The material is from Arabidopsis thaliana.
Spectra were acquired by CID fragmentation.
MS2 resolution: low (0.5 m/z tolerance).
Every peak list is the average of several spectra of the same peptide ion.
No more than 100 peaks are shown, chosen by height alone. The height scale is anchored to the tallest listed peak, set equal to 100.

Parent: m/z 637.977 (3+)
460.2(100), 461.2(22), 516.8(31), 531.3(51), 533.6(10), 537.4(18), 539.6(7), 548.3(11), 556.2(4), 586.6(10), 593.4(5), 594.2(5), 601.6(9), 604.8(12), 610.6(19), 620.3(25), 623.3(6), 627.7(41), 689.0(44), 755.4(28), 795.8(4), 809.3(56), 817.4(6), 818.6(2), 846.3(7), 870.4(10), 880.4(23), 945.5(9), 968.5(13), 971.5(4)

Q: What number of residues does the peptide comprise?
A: 15 residues long.

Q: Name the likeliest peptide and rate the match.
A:
  [iTRAQ8plex]-C[Carbamidomethyl]APPSQSADYAGEVR: 99%

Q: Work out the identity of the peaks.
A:
| m/z | ion |
|---|---|
| 460.2 | y4 |
| 461.2 | y4 13C |
| 516.8 | b7^2 |
| 531.3 | y5 |
| 548.3 | y10^2 |
| 689.0 | y13^2 |
| 755.4 | b12^2 |
| 809.3 | y7 |
| 817.4 | b5 |
| 880.4 | y8 |
| 945.5 | b6 |

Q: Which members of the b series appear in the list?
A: b5, b6, b7 and b12.

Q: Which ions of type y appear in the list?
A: y4, y5, y7, y8, y10 and y13.

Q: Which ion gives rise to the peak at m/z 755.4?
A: Ion b12^2 is the peak at m/z 755.4: the first 12 residues (CAPPSQSADYAG), charge 2+.